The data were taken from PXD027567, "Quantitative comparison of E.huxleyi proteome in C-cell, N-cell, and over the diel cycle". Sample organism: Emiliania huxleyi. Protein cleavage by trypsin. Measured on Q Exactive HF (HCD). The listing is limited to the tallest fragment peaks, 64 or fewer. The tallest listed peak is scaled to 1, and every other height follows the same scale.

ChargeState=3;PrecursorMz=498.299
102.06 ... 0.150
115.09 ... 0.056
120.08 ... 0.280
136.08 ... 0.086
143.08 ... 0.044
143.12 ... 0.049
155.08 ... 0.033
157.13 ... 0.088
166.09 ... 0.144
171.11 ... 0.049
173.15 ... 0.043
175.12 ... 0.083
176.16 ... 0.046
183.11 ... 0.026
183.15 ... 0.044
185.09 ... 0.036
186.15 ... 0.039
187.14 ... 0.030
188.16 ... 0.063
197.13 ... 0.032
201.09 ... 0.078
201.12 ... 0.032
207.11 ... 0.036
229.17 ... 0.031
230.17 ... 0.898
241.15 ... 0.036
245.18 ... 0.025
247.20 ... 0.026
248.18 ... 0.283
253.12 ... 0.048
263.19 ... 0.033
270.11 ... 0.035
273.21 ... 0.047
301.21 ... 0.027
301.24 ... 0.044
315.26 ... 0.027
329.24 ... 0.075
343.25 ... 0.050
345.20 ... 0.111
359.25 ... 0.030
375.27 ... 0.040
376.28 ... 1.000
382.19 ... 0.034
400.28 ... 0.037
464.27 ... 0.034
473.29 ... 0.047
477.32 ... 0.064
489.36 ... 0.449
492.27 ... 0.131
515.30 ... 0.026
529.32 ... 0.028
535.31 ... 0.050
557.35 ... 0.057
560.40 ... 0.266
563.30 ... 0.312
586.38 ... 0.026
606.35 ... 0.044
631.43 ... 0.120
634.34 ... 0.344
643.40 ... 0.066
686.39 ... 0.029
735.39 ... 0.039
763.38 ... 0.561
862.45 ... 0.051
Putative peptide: (tmt)-DFAAEVAALK(tmt) 0.99
Monoisotopic mass: 1491.8703 Da; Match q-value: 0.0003; Neutral mass: 1491.875 Da; Residues the ladder does not order: none
Fragment matches: 376.28: y1, 489.36: y2, 245.18: y2 2+, 560.40: y3, 631.43: y4, 345.20: b1, 492.27: b2, 563.30: b3, 634.34: b4, 763.38: b5, 862.45: b6, 359.25: y1-NH3, 464.27: a2, 535.31: a3, 606.35: a4, 735.39: a5, 115.09: internal-AA-CO, 143.08: internal-AA, 143.12: internal-VA-CO, 171.11: internal-VA, 201.09: internal-AE, 102.06: Imm-E, 120.08: Imm-F, 230.17: whole tag